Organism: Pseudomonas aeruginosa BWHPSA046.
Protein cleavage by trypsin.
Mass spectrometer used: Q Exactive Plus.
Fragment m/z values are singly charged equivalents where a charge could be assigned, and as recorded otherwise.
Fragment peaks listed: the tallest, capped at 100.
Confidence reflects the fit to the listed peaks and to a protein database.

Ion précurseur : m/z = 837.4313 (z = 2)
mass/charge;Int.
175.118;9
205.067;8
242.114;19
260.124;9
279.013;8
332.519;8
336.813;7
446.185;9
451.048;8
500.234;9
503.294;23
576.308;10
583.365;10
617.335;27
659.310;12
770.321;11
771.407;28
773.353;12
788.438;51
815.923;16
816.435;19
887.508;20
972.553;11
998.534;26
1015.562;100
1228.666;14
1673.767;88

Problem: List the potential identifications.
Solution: TSAADNVQVK[Carbamyl]NGGTIR (0.90)

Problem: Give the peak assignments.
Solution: 175.118 = y1; 503.294 = y5; 617.335 = y6; 788.438 = y7; 887.508 = y8; 1015.562 = y9; 1228.666 = y11; 260.124 = b3; 446.185 = b5; 659.310 = b7; 771.407 = y7-NH3; 998.534 = y9-NH3; 242.114 = b3-H2O; 770.321 = b8-NH3

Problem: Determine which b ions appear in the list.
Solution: b3, b5 and b7.

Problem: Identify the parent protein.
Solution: DNA-directed RNA polymerase subunit beta' (rpoC, Q9HWC9), residues 944 to 959.